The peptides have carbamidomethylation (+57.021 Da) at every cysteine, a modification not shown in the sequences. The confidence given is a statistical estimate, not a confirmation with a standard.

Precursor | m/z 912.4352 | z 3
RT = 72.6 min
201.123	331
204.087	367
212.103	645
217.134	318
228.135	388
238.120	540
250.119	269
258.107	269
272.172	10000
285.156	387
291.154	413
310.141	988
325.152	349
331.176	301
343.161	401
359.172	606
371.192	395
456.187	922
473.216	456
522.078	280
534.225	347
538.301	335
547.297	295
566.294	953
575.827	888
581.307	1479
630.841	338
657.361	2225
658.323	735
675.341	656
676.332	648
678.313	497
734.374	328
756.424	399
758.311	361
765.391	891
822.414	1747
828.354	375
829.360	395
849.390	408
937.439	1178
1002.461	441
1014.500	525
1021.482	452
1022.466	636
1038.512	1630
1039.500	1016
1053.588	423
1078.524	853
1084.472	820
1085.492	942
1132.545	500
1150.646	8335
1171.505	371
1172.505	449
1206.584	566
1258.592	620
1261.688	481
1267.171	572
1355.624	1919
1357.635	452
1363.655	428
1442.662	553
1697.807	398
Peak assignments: 272.172 = y2+ | 581.307 = y5+ | 291.154 = y5++ | 765.391 = y7+ | 822.414 = y8+ | 937.439 = y9+ | 1258.592 = y12+ | 1355.624 = y13+ | 678.313 = y13++ | 1442.662 = y14+ | 1697.807 = y17+ | 849.390 = y17++ | 212.103 = b3+ | 359.172 = b4+ | 473.216 = b5+ | 828.354 = b10+ | 1038.512 = b12+ | 1206.584 = b14+ | 1002.461 = y21-H2O++ | 456.187 = b5-NH3+ | 1021.482 = b12-NH3+ | 331.176 = a4+ | 310.141 = internal PPD | 343.161 = internal PASS | 829.360 = b10+ 13C
Match: GGPFNPGSGGPLPASSPSSFDGPSPPDPR, probability 0.99
PTMs: none; Chemical formula: C120H175N33O41; Precursor error: +7.8 ppm; Bond coverage: 14 of 28; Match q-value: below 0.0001; Protein: SH3 and multiple ankyrin repeat domains protein 1 (Shank1, D3YZU1); Location: 959-987; Taxon: Mus musculus; Precursor neutral mass: 2734.284 Da; Order not fixed by the main ion series: G1-P3, P6-G10, P11-L12, P13-A14, S18-F20, P23-S24, P25-D27, P28-R29

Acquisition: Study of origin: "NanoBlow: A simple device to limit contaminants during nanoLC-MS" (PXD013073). This one is from Mus musculus. Conditions of this sample: material: brain tryptic digest; dose: 100 ng peptide injected. The enzyme used for digestion was trypsin. Instrument: Q Exactive (fragmentation by HCD).